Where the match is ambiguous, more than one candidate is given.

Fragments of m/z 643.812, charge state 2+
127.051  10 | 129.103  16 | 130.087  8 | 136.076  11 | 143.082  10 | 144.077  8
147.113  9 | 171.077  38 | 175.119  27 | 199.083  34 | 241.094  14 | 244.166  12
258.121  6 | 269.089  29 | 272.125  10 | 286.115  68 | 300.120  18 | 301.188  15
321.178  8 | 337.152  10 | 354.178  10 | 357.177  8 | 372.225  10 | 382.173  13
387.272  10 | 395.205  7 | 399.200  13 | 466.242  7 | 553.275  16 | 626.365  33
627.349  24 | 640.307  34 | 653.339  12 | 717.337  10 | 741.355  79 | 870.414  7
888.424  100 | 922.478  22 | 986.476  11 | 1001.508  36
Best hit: [Carbamidomethyl]-NNLFTSSAGYR
Certainty: toss-up
Measured neutral mass: 1285.609 Da
Fragment ions:
136.076,Y immonium
144.077,a(1)
175.119,y(1)
258.121,a(2)
269.089,b(2)-NH3
286.115,b(2)
382.173,b(3)-NH3
395.205,y(3)
399.200,b(3)
466.242,y(4)
553.275,y(5)
640.307,y(6)
741.355,y(7)
870.414,y(8)-H2O
888.424,y(8)
1001.508,y(9)

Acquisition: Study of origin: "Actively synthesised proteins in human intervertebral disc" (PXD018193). The sample material stems from Homo sapiens. The sample: material: annulus fibrosus; clinical group: adolescent idiopathic scoliosis (young, non-degenerated); treatment: ex vivo explant culture with heavy arginine and lysine in hypoxia (1% oxygen); time: 7 days; medium: arginine- and lysine-free alpha-MEM with 10% dialysed FBS, Arg6 and Lys4. Digestion of the proteins employed trypsin. The mass spectrometer used was Orbitrap Fusion Lumos, with HCD as the fragmentation method.